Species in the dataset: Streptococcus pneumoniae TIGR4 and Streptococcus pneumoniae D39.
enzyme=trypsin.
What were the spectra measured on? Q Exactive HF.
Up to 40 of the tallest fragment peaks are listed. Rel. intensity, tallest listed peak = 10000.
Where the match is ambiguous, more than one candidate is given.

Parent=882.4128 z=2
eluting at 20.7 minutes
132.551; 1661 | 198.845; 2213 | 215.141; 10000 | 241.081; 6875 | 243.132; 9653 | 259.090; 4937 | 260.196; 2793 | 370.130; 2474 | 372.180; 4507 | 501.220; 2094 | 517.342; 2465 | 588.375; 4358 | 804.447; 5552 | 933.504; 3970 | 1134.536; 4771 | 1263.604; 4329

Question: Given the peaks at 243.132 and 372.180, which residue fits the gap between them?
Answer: The spacing comes out at 129.048. That corresponds to glutamate (E), residue mass 129.043.

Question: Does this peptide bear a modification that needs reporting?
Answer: The answer is no.

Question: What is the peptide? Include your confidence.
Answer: IEEEESNESEAGTVLK
Estimated confidence: 99%

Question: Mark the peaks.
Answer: 215.14 -> a2, 243.13 -> b2, 804.45 -> y8, 372.18 -> b3, 588.38 -> y6, 1263.60 -> y12, 933.50 -> y9, 260.20 -> y2, 517.34 -> y5, 501.22 -> b4